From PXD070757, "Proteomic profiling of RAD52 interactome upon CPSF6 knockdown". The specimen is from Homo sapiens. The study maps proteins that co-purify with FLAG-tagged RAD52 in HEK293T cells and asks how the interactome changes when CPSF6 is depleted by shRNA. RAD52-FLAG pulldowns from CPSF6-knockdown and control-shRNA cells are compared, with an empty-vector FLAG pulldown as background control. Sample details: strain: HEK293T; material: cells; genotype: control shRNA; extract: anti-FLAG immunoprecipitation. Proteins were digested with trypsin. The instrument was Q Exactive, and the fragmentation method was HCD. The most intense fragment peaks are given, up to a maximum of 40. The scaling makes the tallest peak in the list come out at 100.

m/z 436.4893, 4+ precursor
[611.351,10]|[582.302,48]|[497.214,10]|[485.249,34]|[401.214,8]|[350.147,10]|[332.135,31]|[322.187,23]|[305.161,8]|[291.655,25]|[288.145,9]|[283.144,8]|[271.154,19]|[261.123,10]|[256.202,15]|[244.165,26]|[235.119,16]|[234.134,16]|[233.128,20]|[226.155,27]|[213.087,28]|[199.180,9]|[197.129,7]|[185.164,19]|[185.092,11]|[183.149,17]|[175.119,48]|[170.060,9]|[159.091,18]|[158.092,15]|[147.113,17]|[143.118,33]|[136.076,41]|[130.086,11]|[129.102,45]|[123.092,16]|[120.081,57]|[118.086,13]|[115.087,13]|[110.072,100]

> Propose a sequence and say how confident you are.
HPDFPKKPLTPYFR - firm, 99%

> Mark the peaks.
110.072 -> imm. H | 120.081 -> imm. F | 136.076 -> imm. Y | 158.092 -> y1-NH3 | 175.119 -> y1 | 185.092 -> internal PD-CO | 213.087 -> internal PD | 226.155 -> internal PK | 233.128 -> internal PY-CO | 235.119 -> b2 | 261.123 -> internal PY | 283.144 -> y4-NH3 2+ | 291.655 -> y4 2+ | 305.161 -> y2-NH3 | 322.187 -> y2 | 332.135 -> b3-H2O | 350.147 -> b3 | 485.249 -> y3 | 497.214 -> b4 | 582.302 -> y4

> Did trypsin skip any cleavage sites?
1, namely after K6.

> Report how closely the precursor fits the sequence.
By calculation the m/z is 436.4899, which means an error of -1.3 ppm.